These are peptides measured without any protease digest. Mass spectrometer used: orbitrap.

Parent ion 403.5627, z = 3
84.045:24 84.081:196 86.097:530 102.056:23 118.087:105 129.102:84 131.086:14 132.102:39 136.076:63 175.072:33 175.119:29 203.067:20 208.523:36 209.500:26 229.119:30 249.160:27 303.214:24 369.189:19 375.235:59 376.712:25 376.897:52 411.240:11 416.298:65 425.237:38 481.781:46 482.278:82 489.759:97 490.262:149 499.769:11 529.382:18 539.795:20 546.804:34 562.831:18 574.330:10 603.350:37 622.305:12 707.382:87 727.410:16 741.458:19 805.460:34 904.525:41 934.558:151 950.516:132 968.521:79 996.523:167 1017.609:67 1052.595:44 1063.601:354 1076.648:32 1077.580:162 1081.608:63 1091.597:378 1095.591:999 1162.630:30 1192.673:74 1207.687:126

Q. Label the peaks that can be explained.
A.
  118.087 y1 +V
  727.410 y6
  499.769 y8^2 +RD
  1095.591 y9 +P
  376.712 b6^2
  425.237 b7^2 +P
  481.781 b8^2 +L
  1091.597 b9 +E
  229.119 y2-H2O
  1077.580 y9-H2O
  175.119 b3-H2O^2
  1063.601 a9
  369.189 internal-PRD
  84.045 Imm-E-H2O
  86.097 Imm-L/I
  102.056 Imm-E

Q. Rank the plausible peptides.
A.
#1 IPRDNRPLEV [99%]

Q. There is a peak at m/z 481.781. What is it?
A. m/z 481.781 is assigned as b8^2, that is, the first 8 residues (IPRDNRPL), charge 2+.

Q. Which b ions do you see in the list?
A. b6, b7, b8 and b9.